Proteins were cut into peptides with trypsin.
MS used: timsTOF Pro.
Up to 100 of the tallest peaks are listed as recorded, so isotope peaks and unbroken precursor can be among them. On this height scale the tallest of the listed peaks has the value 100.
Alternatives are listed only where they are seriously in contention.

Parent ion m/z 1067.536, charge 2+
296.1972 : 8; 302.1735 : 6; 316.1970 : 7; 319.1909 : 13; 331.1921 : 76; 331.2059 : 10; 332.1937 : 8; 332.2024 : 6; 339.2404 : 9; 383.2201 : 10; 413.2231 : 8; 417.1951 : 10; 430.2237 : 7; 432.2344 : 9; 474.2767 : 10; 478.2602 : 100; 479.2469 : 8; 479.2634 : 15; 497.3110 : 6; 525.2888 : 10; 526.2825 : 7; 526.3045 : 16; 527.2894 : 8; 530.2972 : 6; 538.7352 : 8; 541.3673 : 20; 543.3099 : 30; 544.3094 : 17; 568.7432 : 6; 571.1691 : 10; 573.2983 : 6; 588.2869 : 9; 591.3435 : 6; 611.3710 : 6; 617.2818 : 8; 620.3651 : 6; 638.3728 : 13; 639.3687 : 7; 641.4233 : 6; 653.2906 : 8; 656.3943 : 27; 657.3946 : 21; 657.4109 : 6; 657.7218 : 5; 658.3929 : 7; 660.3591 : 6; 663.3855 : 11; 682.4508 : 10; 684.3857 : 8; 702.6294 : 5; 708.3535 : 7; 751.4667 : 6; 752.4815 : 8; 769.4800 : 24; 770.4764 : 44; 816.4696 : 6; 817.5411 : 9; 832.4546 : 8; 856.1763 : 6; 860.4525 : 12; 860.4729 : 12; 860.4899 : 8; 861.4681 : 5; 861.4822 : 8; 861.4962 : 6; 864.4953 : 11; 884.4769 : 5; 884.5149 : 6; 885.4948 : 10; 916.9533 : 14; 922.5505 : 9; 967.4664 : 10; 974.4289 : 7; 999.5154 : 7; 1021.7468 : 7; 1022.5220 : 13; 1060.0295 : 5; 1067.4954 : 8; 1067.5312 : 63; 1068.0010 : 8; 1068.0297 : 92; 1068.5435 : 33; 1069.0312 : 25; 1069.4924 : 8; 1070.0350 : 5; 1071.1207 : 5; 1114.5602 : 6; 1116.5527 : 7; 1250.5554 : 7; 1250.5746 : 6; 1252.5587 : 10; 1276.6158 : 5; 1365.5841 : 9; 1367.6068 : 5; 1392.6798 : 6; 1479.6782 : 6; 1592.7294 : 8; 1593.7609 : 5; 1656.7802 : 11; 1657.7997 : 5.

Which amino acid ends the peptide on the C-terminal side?
K, lysine.

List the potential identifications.
SLTQLLLDDDC(cam)PTAIFPSK 0.99

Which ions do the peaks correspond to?
b3 (302.1735); y3 (331.1921); internal AIF (332.1937); b4 (430.2237); y4 (478.2602); y4 isotope (479.2634); b5-NH3 (526.2825); internal PTAIF (530.2972); b5 (543.3099); b5 isotope (544.3094); y5 (591.3435); y11-NH3++ (617.2818); b6-H2O (638.3728); b6 (656.3943); b6 isotope (657.3946); b6 2nd isotope (658.3929); b7-H2O (751.4667); b7 (769.4800); y8 (860.4899); y8 isotope (861.4962); b8 (884.5149); y16++ (916.9533); y17++ (967.4664); b9 (999.5154); precursor++ (1067.5312); precursor++ isotope (1068.0297); b10 (1114.5602); y11 (1250.5746); y12 (1365.5841); b15 (1656.7802)